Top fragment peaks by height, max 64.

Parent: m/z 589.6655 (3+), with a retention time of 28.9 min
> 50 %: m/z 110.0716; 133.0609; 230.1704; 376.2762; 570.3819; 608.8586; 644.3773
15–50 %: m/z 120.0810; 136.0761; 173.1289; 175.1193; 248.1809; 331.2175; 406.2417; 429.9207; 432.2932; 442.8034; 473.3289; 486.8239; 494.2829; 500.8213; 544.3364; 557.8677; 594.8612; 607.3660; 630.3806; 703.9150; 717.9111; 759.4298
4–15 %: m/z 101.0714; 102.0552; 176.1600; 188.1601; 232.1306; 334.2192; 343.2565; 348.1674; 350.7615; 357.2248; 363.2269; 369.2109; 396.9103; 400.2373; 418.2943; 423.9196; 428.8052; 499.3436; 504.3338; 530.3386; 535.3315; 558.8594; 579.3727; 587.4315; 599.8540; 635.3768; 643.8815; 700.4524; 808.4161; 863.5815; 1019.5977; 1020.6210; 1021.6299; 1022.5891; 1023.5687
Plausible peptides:
- [+229.1629]-K[+229.1629]LYHSEAFTVN	0.99
Modifications: a TMT 6/10/11-plex tag on the N-terminus and a TMT 6/10/11-plex tag on K1
Elemental formula: C76[13C]8H129N17[15N]2O22
Theoretical neutral mass: 1765.9769 Da
Bonds covered: 10 of 10
From protein: Alpha-1-antitrypsin (SERPINA1, P01009)
Location: 160-170
Protein's organism: Homo sapiens
Precursor neutral mass: 1765.975 Da
Specificity: one end was not made by the enzyme
Order taken from the database: none
Identified fragments: 102.0552 is imm(E); 110.0716 is imm(H); 120.0810 is imm(F); 133.0609 is y1; 136.0761 is imm(Y); 230.1704 is whole tag; 232.1306 is y2; 350.7615 is b2++; 432.2932 is b3++; 500.8213 is b4++; 535.3315 is b5-H2O++; 544.3364 is b5++; 587.4315 is b1; 599.8540 is b6-H2O++; 608.8586 is b6++; 635.3768 is b7-H2O++; 644.3773 is b7++; 717.9111 is b8++; 759.4298 is b9-H2O++; 863.5815 is b3

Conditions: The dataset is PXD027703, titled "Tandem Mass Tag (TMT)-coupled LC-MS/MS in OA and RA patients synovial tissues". Origin (species): Homo sapiens. Recorded for this sample: run type: fraction series; material: synovial tissue; mixed groups: rheumatoid arthritis pools and osteoarthritis pools; extract: high pH reversed-phase peptide fraction. Peptides were produced with trypsin as the protease. The fragmentation method was HCD, and the measurements were made on Q Exactive.